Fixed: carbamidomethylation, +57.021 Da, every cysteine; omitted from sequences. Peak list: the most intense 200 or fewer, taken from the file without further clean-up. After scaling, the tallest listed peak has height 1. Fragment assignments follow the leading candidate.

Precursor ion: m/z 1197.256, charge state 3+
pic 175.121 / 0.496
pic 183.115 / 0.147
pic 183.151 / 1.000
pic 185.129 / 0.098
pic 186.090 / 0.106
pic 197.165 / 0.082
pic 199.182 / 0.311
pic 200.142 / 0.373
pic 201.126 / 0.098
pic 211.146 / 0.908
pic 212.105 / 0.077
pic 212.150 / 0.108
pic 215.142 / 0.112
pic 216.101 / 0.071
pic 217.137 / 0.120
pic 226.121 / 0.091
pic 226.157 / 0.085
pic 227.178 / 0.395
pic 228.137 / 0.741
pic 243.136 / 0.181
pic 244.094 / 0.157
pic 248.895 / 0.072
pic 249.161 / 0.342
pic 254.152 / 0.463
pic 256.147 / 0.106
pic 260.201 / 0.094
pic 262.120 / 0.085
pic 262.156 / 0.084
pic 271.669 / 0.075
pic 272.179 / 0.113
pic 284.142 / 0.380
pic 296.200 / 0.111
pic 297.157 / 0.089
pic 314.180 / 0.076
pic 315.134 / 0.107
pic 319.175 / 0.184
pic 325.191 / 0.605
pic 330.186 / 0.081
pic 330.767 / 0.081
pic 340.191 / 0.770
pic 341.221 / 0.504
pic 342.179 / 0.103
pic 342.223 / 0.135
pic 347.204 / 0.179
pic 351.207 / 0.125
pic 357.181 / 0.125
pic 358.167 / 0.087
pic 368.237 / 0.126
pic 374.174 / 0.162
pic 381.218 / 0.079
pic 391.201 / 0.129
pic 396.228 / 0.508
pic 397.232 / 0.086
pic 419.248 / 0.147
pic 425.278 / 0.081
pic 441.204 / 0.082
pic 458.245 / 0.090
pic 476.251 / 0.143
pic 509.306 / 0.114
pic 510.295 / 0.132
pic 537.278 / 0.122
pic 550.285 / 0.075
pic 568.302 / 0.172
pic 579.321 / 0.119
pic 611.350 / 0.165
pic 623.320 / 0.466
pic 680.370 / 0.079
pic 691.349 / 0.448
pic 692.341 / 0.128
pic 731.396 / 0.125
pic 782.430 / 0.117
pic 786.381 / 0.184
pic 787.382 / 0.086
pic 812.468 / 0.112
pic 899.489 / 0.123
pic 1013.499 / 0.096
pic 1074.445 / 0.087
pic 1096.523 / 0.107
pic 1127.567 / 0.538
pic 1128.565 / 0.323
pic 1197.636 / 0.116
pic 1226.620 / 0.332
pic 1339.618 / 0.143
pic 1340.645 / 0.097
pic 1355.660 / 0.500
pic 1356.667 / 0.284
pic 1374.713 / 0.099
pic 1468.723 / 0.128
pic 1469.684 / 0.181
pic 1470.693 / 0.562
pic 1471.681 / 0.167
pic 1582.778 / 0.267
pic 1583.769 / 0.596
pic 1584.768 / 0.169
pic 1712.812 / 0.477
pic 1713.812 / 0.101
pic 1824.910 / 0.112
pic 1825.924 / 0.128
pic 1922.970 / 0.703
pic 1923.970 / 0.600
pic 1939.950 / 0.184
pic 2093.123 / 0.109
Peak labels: 175.121 [y(1)+ +R], 347.204 [y(3)+ +AT], 476.251 [y(4)+ +E], 623.320 [y(5)+ +F], 786.381 [y(6)+ +Y], 899.489 [y(7)+ +L], 1013.499 [y(8)+ +N], 1127.567 [y(9)+ +N], 1226.620 [y(10)+ +V], 1355.660 [y(11)+ +E], 1470.693 [y(12)+ +D], 1583.769 [y(13)+ +I], 1712.812 [y(14)+ +E], 1922.970 [y(16)+ +PL], 391.201 [b(3)+ +YLN], 330.186 [y(3)-NH3+], 458.245 [y(4)-H2O+], 1340.645 [y(22)-H2O++], 374.174 [b(3)-NH3+], 1074.445 [b(10)-NH3+], 249.161 [a(2)+], 315.134 [int. EAN], 340.191 [int. PLE], 342.179 [int. NNL], 358.167 [int. EID], 397.232 [int. WIP], 568.302 [int. PLEID], 787.382 [y(6)+ isotope], 1128.565 [y(9)+ isotope], 1356.667 [y(11)+ isotope], 1471.681 [y(12)+ isotope], 1584.768 [y(13)+ isotope], 1713.812 [y(14)+ isotope], 1923.970 [y(16)+ isotope]
Match: YLNDAEANEAYIWIPLEIDEVNNLYFEATR picked at isotope +1 0.65; YLNDAEAN(+0.98)EAYIWIPLEIDEVNNLYFEATR 0.25
A deamidated peptide is hard to tell from a heavier isotope of the unmodified one.
Precursor neutral mass: 3588.746 Da (M+1 peak)

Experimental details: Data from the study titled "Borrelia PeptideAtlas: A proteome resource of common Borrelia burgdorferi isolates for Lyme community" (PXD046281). This one is from Borreliella burgdorferi. Sample conditions: strain: B31; time: stationary phase; method: Q Exactive.